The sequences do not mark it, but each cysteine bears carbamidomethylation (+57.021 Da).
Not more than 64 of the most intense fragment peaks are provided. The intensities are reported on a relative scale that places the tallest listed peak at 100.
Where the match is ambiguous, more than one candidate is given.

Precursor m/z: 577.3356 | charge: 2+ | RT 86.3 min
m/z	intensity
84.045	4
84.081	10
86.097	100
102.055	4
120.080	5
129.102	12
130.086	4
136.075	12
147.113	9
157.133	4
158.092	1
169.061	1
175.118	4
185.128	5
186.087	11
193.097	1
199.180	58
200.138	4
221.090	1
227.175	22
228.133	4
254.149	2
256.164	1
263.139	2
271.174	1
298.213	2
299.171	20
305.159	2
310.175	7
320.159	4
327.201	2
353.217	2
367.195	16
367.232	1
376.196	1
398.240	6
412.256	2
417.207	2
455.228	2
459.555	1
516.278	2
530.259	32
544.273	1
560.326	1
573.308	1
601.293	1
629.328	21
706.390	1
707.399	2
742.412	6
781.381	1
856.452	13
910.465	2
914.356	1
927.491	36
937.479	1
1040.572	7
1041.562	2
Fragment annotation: y1 = 147.113; y2 = 310.175; y3 = 367.195; y4 = 530.259; y5 = 629.328; y6 = 742.412; y7 = 856.452; y8 = 927.491; y9 = 1040.572; b2 = 227.175; b3 = 298.213; b4 = 412.256; y1-H2O = 129.102; y1-NH3 = 130.086; y8-NH3 = 910.465; a2 = 199.180; LA-CO internal = 157.133; AN-CO internal = 158.092; LA internal = 185.128; AN internal = 186.087; YG-CO internal = 193.097; NI-CO internal = 200.138; YG internal = 221.090; NI internal = 228.133; VY internal = 263.139; LAN internal = 299.171; VYG internal = 320.159; NIV internal = 327.201; ANIV internal = 398.240; Imm-K-NH3 = 84.081; Imm-L/I = 86.097; Imm-Y = 136.075
Proposed peptide: LLANIVYGYK
Reliability: confident, 99%
Precursor error: +2.0 ppm | Explained intensity: 90% | Bond coverage: 9 of 9 | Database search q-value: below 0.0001 | Organism: Mytilus edulis | Precursor neutral mass: 1152.657 Da | Order taken from the database: none

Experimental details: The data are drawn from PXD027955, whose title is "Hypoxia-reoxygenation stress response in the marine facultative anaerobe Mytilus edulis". The sample derives from Mytilus edulis. Sample details: material: digestive gland mitochondria; extract: phosphoprotein enrichment; treatment: hypoxia-reoxygenation (10 min anoxia, 15 min reoxygenation). Protein cleavage by trypsin. The data come from Q Exactive.